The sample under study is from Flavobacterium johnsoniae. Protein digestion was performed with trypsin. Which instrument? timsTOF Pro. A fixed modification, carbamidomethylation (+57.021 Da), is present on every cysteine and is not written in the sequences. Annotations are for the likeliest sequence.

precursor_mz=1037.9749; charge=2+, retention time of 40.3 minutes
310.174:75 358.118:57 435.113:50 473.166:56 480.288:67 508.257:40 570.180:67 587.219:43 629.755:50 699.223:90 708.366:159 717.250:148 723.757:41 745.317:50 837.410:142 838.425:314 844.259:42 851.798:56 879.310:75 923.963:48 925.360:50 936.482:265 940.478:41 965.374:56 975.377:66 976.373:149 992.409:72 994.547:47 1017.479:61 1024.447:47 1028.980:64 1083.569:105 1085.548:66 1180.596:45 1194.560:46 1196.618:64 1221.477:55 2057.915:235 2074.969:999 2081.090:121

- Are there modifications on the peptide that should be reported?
  Modifications to report: none.

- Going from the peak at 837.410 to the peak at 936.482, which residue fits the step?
  Peak-to-peak difference 99.072; matches valine (V), residue mass 99.068.

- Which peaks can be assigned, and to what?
  310.174	y2+ +YK
480.288	y4+ +GI
708.366	y6+ +NN
837.410	y7+ +E
936.482	y8+ +V
1196.618	y10+ +LF
473.166	b4+
879.310	b7+ +NEY
992.409	b8+ +L
570.180	b5-NH3+
699.223	b6-NH3+
975.377	b8-NH3+
1028.980	prec-H2O++

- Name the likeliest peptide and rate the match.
  DDQNNEYLFVENNGIYK
Confidence: 0.99